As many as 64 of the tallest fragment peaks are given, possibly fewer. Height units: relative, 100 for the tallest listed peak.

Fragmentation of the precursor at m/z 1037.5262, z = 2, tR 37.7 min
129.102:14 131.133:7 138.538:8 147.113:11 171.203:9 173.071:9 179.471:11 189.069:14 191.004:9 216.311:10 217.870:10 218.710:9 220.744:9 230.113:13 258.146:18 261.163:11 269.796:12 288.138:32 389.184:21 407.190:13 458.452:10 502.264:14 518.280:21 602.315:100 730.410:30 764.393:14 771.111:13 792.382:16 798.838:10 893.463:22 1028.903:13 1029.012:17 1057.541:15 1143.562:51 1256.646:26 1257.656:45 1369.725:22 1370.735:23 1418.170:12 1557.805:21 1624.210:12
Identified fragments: 602.315 = y5; 1143.562 = y9; 288.138 = b3; 730.410 = y6; 1256.646 = y10; 1370.735 = y11 isotope; 893.463 = y7; 1369.725 = y11; 1557.805 = y13; 389.184 = b4; 258.146 = y2-H2O; 1029.012 = prec-NH3²⁺; 189.069 = b2; 129.102 = y1-H2O; 230.113 = int. TQ; 147.113 = y1
ID: MGVTQSTILSYYKPTQEK (prob. 0.99)
Modified residues: none
Molecular formula: C92H148N22O30S
Calculated monoisotopic mass: 2073.0452 Da
Precursor mass error: -3.6 ppm
Bonds covered: 11 of 17
Neutral mass: 2073.038 Da
Order not shown by the fragments: M1-G2, S6-T7, S10-Y11, P14-E17

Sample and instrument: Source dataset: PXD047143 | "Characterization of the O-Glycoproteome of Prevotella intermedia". The sample analysed here came from Prevotella intermedia ATCC 25611 = DSM 20706. Recorded for this sample: strain: ATCC 25611. Protease for the digest: trypsin. Mass spectrometer used: Orbitrap Fusion Lumos.